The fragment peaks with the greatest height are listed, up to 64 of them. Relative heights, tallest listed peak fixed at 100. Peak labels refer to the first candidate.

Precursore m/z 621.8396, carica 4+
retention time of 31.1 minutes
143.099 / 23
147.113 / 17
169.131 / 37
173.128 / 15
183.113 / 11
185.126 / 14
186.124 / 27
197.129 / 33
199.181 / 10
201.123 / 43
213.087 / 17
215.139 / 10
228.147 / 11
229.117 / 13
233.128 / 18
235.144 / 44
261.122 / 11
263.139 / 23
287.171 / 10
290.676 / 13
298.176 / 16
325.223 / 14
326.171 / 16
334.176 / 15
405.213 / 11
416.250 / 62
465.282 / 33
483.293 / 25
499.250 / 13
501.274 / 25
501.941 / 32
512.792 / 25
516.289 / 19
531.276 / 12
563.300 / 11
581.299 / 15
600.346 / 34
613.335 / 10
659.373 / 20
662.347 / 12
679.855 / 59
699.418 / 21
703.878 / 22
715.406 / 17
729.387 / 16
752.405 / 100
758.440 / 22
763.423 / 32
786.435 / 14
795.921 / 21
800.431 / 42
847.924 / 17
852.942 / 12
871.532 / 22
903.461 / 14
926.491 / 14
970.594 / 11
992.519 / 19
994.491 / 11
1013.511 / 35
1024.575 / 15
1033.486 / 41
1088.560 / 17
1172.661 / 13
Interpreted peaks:
147.113,y1
416.250,y4
531.276,y5
659.373,y6
758.440,y7
871.532,y8
970.594,y9
1172.661,y11
703.878,y13(2+)
752.405,y14(2+)
501.941,y14(3+)
795.921,y15(2+)
852.942,y16(2+)
903.461,y17(2+)
186.124,b2
287.171,b3
483.293,b5
290.676,b6(2+)
201.123,y2-NH3
992.519,y19-H2O(2+)
465.282,b5-H2O
197.129,internal PV
213.087,internal DP
233.128,internal PY-CO
261.122,internal PY
298.176,internal TPV
499.250,internal PVTNS
Call: GKTPVPVTNSPYASDVLVKDPTAK
ID confidence: 0.99
PTMs: none
Theoretical neutral mass: 2483.3272 Da
Precursor mass error: +0.9 ppm
Matched intensity: 46%
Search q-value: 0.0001
Neutral mass: 2483.329 Da
Order not fixed by the main ion series: G1-K2, P4-V5, Y12-A13, S14-D15, P21-A23

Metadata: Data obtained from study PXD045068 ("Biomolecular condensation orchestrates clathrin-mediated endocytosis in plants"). Sample: Arabidopsis thaliana. The sample: strain: PSB-D; material: cell suspension culture. The protein sample was treated with trypsin for digestion. The experiment used Q Exactive as its mass spectrometer.